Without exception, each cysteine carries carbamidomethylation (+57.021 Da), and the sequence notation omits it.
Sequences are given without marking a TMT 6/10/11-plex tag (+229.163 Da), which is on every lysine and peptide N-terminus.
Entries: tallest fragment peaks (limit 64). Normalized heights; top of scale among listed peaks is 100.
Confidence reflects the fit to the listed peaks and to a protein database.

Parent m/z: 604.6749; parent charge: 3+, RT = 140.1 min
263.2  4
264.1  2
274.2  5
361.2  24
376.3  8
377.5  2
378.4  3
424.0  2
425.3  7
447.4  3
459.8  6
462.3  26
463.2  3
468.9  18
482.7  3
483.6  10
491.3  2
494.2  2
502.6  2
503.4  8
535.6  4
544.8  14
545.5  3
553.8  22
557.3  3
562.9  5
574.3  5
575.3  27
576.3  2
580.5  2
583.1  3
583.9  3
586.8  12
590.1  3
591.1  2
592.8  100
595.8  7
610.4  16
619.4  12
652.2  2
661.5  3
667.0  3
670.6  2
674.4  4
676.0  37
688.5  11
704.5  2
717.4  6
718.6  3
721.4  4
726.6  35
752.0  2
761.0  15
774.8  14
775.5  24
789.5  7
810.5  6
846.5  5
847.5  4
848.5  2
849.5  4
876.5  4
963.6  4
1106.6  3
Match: LSSGFQSSTLLTSVR (0.99)
Mods: only the fixed ones; Formula: C76[13C]4H135N20[15N]O26; Error: +2.0 ppm; Matched intensity: 53%; Bonds covered: 10 of 14; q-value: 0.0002; Source protein: Probable E3 ubiquitin-protein ligase HERC1 (HERC1, Q15751); Residues: 1664-1678; Taxon: Homo sapiens; Residues whose order the peaks leave open: L1-G4, V14-R15
Peak labels:
* 274.2 = y2
* 361.2 = y3
* 462.3 = y4
* 575.3 = y5
* 688.5 = y6
* 789.5 = y7
* 876.5 = y8
* 963.6 = y9
* 574.3 = b4
* 721.4 = b5
* 849.5 = b6
* 468.9 = b7^2
* 562.9 = b9^2
* 619.4 = b10^2
* 676.0 = b11^2
* 726.6 = b12^2
* 459.8 = b7-H2O^2
* 503.4 = b8-H2O^2
* 1106.6 = b9-H2O
* 553.8 = b9-H2O^2
* 610.4 = b10-H2O^2
* 717.4 = b12-H2O^2
* 761.0 = b13-H2O^2
* 810.5 = b14-H2O^2
* 463.2 = y4 13C
* 576.3 = y5 13C

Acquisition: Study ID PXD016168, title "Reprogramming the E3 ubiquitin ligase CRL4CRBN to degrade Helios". Sample: Homo sapiens. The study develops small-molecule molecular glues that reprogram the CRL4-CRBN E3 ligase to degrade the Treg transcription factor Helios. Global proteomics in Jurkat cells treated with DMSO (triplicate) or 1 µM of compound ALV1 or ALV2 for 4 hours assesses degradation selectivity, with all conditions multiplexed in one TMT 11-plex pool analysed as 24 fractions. Experimental condition: run type: fraction series; strain: Jurkat; material: cells; health: T-cell acute lymphoblastic leukemia cell line; time: 4 hours; tmt channels: vehicle (DMSO) x3, ALV1 1 µM, ALV2 1 µM; fraction: 7. Proteins were subjected to digestion with trypsin. Acquired on Orbitrap Fusion Lumos with CID. Low-resolution MS/MS; allow 0.5 m/z on fragment masses.